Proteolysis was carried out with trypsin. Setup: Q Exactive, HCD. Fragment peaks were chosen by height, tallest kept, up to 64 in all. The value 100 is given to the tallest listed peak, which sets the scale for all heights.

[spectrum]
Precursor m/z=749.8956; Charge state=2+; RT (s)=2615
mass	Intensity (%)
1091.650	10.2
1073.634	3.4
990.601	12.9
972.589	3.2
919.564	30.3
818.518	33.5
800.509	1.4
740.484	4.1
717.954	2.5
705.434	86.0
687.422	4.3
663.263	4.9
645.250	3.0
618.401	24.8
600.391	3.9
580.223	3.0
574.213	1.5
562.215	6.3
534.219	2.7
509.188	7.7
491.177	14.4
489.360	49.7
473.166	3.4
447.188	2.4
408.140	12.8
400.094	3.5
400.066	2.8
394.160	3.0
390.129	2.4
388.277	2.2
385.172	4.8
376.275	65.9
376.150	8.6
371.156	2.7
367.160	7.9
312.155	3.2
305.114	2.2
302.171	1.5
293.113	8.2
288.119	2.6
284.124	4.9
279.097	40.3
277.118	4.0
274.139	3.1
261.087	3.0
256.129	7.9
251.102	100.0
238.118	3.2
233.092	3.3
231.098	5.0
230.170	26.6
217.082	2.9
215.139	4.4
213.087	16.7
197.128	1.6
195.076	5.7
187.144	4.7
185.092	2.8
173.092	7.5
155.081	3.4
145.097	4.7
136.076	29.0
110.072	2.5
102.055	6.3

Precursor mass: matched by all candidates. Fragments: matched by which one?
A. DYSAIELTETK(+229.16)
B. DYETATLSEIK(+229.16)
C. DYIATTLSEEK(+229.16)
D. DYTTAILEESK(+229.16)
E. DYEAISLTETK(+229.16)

B fits best. Count of matched b and y ions: 2 for A, 12 for B, 2 for C, 2 for D and 4 for E.

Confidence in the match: very strong, 99%
Annotation:
102.06,Imm-E
136.08,Imm-Y
145.10,internal TA-CO
155.08,internal TA-H2O
173.09,internal TA
187.14,internal TL-CO
197.13,internal TL-H2O
213.09,internal ET-H2O
215.14,internal TL
217.08,internal SE
230.17,cleaved tag
231.10,internal ET
251.10,a2
256.13,internal TAT-H2O
261.09,b2-H2O
274.14,internal TAT
279.10,b2
293.11,internal YE
302.17,internal TLS
376.15,internal YET-H2O
376.28,y1
390.13,b3-H2O
394.16,internal YET
408.14,b3
489.36,y2
491.18,b4-H2O
509.19,b4
562.22,b5-H2O
580.22,b5
600.39,y3-H2O
618.40,y3
663.26,b6-H2O
687.42,y4-H2O
705.43,y4
800.51,y5-H2O
818.52,y5
919.56,y6
972.59,y7-H2O
990.60,y7
1073.63,y8-H2O
1091.65,y8